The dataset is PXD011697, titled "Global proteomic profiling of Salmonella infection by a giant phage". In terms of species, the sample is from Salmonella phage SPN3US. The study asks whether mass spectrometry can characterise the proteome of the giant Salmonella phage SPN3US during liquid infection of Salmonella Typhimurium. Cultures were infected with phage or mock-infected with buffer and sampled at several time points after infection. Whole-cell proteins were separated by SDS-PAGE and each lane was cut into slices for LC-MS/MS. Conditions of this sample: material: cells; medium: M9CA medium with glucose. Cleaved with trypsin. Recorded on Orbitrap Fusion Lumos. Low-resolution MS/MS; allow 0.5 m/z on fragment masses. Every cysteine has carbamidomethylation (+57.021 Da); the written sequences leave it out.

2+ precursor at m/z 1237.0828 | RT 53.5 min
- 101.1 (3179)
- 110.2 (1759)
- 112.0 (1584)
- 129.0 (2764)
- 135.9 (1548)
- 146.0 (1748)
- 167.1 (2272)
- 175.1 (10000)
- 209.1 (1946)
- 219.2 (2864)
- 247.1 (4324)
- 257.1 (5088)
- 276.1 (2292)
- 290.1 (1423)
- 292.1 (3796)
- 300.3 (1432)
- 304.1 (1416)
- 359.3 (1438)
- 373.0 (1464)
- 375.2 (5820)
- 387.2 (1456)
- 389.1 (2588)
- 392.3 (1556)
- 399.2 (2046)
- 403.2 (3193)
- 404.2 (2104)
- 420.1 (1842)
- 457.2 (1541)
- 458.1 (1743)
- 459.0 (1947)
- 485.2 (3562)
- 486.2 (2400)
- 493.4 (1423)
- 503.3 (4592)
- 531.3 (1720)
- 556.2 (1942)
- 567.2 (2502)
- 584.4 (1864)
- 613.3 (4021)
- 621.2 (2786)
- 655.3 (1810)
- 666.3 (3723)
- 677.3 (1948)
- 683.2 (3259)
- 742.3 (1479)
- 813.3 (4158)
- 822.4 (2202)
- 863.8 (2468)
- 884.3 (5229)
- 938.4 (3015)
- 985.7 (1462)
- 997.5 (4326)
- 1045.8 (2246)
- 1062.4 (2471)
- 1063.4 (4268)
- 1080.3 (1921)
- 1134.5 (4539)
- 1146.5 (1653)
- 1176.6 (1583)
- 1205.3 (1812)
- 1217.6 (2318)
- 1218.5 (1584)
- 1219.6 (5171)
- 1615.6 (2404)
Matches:
  VFQQYQPDSVM(ox)HLAAESHVDR: very high, 99%
PTMs: oxidation on M11
Precursor error: +0.7 ppm
Explained intensity: 37%
Order taken from the database: V1-F2, Q6-M11, S17-H18
Fragment matches:
175.1,y1
290.1,y2
389.1,y3
613.3,y5
742.3,y6
813.3,y7
884.3,y8
997.5,y9
1134.5,y10
247.1,b2
375.2,b3
503.3,b4
666.3,b5
485.2,b4-H2O
219.2,a2
135.9,imm(Y)